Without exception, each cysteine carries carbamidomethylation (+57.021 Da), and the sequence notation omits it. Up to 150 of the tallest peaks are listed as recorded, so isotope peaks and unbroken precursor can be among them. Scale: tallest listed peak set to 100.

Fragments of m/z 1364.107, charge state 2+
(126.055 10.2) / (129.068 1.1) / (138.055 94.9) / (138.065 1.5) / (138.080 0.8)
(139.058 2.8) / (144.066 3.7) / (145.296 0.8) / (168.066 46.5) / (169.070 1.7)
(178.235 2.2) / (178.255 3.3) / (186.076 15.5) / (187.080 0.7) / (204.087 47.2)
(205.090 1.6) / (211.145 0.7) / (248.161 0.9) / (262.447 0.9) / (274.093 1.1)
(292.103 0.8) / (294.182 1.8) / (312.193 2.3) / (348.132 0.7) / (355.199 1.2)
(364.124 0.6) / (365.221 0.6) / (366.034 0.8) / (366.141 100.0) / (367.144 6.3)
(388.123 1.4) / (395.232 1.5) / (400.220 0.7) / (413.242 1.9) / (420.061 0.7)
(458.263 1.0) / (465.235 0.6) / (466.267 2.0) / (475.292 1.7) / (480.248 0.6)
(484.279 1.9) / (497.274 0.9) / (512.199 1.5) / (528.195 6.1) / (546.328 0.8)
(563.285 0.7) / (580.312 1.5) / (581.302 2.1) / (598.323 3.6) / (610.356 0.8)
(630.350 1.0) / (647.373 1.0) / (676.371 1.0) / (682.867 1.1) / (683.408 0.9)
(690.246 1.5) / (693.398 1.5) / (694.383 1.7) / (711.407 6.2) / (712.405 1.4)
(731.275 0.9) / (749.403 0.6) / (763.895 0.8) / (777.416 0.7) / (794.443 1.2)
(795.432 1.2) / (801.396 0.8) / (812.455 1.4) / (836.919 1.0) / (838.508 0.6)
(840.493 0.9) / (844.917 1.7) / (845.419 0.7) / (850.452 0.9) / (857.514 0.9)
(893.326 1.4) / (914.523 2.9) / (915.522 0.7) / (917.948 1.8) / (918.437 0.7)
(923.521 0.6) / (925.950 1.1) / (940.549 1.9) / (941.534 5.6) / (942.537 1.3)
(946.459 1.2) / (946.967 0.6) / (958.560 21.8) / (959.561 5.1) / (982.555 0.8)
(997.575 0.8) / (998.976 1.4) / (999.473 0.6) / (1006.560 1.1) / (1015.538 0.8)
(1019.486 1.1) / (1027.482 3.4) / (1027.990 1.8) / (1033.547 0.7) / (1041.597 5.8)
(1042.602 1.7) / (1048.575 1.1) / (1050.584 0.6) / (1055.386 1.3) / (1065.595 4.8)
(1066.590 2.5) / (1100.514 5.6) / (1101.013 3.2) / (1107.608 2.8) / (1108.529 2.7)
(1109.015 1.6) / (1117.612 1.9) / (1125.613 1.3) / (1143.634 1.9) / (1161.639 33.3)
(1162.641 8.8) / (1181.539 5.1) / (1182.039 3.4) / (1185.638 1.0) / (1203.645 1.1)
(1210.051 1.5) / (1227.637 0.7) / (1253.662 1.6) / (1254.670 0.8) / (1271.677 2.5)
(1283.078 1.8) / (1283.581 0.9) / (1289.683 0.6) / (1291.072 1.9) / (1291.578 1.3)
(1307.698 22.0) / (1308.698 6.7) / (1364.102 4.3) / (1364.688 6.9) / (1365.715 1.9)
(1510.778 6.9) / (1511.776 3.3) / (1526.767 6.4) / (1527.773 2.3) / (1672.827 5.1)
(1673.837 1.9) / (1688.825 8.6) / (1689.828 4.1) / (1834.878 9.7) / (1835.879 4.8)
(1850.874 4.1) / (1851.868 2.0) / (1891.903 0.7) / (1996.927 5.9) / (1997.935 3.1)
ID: TPLTAN[Glycan:HexNAc4Hex5Fuc1]ITK (90%)
Modifications: an N-glycan of composition HexNAc4Hex5Fuc1 on N6
Molecular formula: C110H187N15O63
Calculated mass: 2726.1890 Da
Explained intensity: 74%
Cleavages seen: 6 of 8
Precursor neutral mass: 2726.199 Da
Order not shown by the fragments: T1-L3
Identified fragments: ox HexNAc fragment = 138.055, ox HexNAc fragment iso1 = 139.058, ox HexNAc fragment = 144.066, ox HexNAc-2H2O = 168.066, ox HexNAc-2H2O iso1 = 169.070, ox HexNAc-H2O = 186.076, ox HexNAc-H2O iso1 = 187.080, ox HexNAc = 204.087, ox HexNAc iso1 = 205.090, internal-PL = 211.145, b3-H2O+ = 294.182, b3+ = 312.193, ox HexHexNAc = 366.141, ox HexHexNAc iso1 = 367.144, b4-H2O+ = 395.232, internal-LTAN = 400.220, b4+ = 413.242, y4-NH3+ = 458.263, b5-H2O+ = 466.267, y4+ = 475.292, b5+ = 484.279, internal-PLTAN = 497.274, ox HexHexNAcFuc = 512.199, ox Hex2HexNAc = 528.195, b6-H2O+ = 580.312, b6-NH3+ = 581.302, b6+ = 598.323, internal-PLTANI = 610.356, Y2++ = 682.867, a7+ = 683.408, b7-H2O+ = 693.398, b7-NH3+ = 694.383, b7+ = 711.407, b7+ iso1 = 712.405, b8-H2O+ = 794.443, b8-NH3+ = 795.432, b8+ = 812.455, Y4++ = 844.917, Y4++ iso1 = 845.419, Y5++ = 925.950, Y0+ = 958.560, Y0+ iso1 = 959.561, Y1+ = 1161.639, Y1+ iso1 = 1162.641, Y1+Fuc+ = 1307.698, Y1+Fuc+ iso1 = 1308.698, precursor++ = 1364.102, Y2+Fuc+ = 1510.778, Y2+Fuc+ iso1 = 1511.776, Y3+ = 1526.767, Y3+ iso1 = 1527.773, Y4+ = 1688.825, Y4+ iso1 = 1689.828, Y5+ = 1850.874, Y5+ iso1 = 1851.868

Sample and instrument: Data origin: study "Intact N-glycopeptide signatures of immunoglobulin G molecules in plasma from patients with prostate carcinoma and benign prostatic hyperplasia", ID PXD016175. The sample comes from Homo sapiens. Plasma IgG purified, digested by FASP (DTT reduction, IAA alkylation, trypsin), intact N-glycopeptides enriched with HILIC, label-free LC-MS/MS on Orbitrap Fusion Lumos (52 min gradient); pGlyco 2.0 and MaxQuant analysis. Recorded for this sample: material: blood plasma, purified IgG; clinical group: benign prostatic hyperplasia; extract: HILIC N-glycopeptide enrichment. The proteins had been digested by trypsin. MS instrument: Orbitrap Fusion Lumos | fragmentation: HCD.